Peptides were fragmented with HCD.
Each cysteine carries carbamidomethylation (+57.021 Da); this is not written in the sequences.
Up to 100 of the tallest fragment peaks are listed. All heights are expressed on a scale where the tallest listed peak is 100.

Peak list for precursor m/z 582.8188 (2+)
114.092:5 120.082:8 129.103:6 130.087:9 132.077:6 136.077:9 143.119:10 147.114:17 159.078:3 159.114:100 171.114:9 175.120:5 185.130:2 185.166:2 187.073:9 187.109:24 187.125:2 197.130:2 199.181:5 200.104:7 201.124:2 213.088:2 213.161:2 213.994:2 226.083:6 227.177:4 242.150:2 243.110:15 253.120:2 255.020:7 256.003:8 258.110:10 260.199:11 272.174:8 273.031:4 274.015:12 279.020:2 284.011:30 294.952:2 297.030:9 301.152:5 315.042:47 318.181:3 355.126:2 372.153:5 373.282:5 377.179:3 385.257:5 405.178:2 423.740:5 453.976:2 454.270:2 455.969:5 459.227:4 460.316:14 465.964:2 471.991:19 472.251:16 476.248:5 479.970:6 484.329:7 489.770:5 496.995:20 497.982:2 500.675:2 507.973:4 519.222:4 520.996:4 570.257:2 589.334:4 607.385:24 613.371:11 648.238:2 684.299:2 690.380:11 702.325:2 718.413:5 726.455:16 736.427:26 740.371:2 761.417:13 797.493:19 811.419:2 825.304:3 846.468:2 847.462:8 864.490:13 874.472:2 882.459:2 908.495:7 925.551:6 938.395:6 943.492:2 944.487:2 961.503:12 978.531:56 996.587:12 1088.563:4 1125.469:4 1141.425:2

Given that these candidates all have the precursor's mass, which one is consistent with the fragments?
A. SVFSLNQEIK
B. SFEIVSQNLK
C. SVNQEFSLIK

C, sequence SVNQEFSLIK. Count of matched b and y ions: 5 for A, 3 for B and 11 for C.

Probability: 99%
Fragment assignments: 120.082 (Imm-F); 129.103 (y1-18); 130.087 (y1-17); 147.114 (y1); 159.114 (a2); 187.109 (b2); 199.181 (LI-28 internal); 201.124 (SL internal); 227.177 (LI internal); 243.110 (NQ internal); 258.110 (QE internal); 260.199 (y2); 301.152 (b3); 372.153 (NQE internal); 373.282 (y3); 405.178 (QEF internal); 423.740 (y7-18^2); 460.316 (y4); 489.770 (y8^2); 519.222 (NQEF internal); 607.385 (y5); 718.413 (y6-18); 736.427 (y6); 847.462 (y7-17); 864.490 (y7); 961.503 (y8-17); 978.531 (y8)